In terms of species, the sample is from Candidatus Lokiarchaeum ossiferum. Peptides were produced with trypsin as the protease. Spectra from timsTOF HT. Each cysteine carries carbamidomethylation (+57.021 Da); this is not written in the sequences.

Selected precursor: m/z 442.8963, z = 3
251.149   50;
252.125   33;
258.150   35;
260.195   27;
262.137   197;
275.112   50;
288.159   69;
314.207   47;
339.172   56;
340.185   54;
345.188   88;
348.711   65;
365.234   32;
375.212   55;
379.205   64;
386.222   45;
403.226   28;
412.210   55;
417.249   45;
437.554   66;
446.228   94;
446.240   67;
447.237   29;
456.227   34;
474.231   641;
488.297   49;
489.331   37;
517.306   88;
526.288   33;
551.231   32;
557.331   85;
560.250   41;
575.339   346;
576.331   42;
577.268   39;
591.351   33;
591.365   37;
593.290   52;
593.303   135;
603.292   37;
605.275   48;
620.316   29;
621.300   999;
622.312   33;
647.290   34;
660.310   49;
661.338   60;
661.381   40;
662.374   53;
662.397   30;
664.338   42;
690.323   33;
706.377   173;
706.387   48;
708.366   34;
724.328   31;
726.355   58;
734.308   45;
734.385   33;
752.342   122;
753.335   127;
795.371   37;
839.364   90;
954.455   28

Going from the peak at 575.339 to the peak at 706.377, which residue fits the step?
Gap 131.038: methionine (M), residue mass 131.040.

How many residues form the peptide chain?
11 residues long.

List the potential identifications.
TRSEFMSLIKD
Chance of being right: 99%
Next best: none in contention

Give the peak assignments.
{"262.14": "y2", "314.21": "internal SLI", "345.19": "b3", "456.23": "b4-H2O", "474.23": "b4", "557.33": "y5-H2O", "575.34": "y5", "593.30": "a5", "603.29": "b5-H2O", "621.30": "b5", "706.38": "y6", "752.34": "b6", "839.36": "b7"}

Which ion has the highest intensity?
m/z 621.300 is labelled b5, which refers to the first 5 residues (TRSEF), charge 1+.

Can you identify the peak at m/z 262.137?
m/z 262.137 is identified as y2, representing the last 2 residues (KD), charge 1+.

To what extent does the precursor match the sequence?
Against the calculated m/z of 442.8956, the error is +1.6 ppm.

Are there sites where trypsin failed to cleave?
The count is 2, after R2 and K10.